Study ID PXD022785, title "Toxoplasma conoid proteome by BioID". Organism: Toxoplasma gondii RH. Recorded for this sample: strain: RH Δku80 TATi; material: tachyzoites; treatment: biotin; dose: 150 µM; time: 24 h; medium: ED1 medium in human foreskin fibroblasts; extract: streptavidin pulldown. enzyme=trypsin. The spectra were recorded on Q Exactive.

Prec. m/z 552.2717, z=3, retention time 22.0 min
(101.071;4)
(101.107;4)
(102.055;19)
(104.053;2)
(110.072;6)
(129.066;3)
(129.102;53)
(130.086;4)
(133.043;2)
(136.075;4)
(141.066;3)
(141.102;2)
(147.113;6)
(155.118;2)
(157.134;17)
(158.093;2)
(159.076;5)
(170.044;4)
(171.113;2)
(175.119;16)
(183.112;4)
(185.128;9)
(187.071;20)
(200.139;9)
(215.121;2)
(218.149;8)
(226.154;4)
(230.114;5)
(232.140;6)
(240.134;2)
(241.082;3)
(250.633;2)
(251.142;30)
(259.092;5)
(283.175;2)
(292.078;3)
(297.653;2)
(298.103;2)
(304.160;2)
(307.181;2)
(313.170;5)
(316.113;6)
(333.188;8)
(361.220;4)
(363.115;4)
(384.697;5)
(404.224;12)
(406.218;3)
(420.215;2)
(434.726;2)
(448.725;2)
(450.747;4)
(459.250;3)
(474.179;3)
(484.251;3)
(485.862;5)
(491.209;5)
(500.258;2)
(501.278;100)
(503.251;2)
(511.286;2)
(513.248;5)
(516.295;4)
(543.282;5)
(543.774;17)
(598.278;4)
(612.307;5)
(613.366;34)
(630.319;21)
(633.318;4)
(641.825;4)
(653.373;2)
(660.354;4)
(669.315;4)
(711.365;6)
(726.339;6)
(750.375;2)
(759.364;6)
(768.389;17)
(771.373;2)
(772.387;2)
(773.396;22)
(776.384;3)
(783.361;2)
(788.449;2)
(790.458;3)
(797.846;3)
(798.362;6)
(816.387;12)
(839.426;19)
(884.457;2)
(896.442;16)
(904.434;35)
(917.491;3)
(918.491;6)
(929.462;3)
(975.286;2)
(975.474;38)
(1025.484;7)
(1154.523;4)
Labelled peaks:
* 101.107 = imm K
* 102.055 = imm E
* 158.093 = y1-NH3
* 171.113 = b2
* 175.119 = y1
* 230.114 = internal ATG
* 232.140 = y2
* 251.142 = y5^2+
* 283.175 = internal GPK
* 298.103 = internal DEA-H2O
* 316.113 = internal DEA
* 333.188 = y3
* 384.697 = b8^2+
* 404.224 = y4
* 420.215 = b9^2+
* 448.725 = b10^2+
* 484.251 = y5-NH3
* 501.278 = y5
* 511.286 = b5
* 513.248 = b11^2+
* 598.278 = internal PKDEAG
* 612.307 = y6-H2O
* 630.319 = y6
* 711.365 = b7
* 750.375 = b8-H2O
* 759.364 = y7
* 768.389 = b8
* 816.387 = y8
* 839.426 = b9
* 896.442 = b10
* 1025.484 = b11
* 1154.523 = b12
Hits:
1) IGPKDEAGAGEEPATGR | confident, 99%
Mods: none; Chemical formula: C68H111N21O27; Cleavages seen: 12 of 16; Protein: glycine--tRNA ligase (BN1205_077460, B9QBW5); Location: 301-317; Observed mass: 1653.793 Da